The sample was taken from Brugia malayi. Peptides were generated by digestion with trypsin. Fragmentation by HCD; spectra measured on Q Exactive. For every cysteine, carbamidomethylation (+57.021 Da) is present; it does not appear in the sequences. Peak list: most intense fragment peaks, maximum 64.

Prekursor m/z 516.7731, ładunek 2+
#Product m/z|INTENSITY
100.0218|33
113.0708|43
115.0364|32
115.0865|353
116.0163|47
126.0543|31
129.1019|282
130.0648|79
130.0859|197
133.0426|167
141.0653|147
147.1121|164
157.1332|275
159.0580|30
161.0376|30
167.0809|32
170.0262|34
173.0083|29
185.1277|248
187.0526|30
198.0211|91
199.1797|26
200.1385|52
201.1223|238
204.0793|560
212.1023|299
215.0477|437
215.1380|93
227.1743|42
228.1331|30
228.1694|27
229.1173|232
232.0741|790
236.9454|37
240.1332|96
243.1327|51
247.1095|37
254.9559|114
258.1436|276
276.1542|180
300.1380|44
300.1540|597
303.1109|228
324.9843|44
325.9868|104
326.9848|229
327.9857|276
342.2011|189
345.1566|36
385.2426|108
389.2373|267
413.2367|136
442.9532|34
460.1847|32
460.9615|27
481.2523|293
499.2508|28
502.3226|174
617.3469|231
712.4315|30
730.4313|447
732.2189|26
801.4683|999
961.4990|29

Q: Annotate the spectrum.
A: 147.1121 (y1 +K); 276.1542 (y2 +E); 389.2373 (y3 +L); 502.3226 (y4 +I); 617.3469 (y5 +D); 730.4313 (y6 +I); 801.4683 (y7 +A); 961.4990 (y8 +C); 481.2523 (y8(2+)); 232.0741 (b2 +AC); 303.1109 (b3 +A); 129.1019 (y1-18); 130.0859 (y1-17); 258.1436 (y2-18); 204.0793 (a2); 157.1332 (AI-28 internal); 185.1277 (AI internal); 199.1797 (IL-28 internal); 201.1223 (ID-28 internal); 215.1380 (LE-28 internal); 227.1743 (IL internal); 229.1173 (ID internal); 243.1327 (LE internal); 300.1540 (AID internal); 342.2011 (IDI internal); 345.1566 (CAI internal); 413.2367 (AIDI internal); 460.1847 (CAID internal); 133.0426 (imm C(cam))

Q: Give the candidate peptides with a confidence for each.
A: ACAIDILEK
ID confidence: 99%

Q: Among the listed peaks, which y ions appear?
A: y1, y2, y3, y4, y5, y6, y7 and y8.

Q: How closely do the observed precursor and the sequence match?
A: A theoretical m/z of 516.7733 puts the error at -0.5 ppm.

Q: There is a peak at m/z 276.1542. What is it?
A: m/z 276.1542, ion y2, the last 2 residues (EK), charge 1+.

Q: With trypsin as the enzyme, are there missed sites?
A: None present.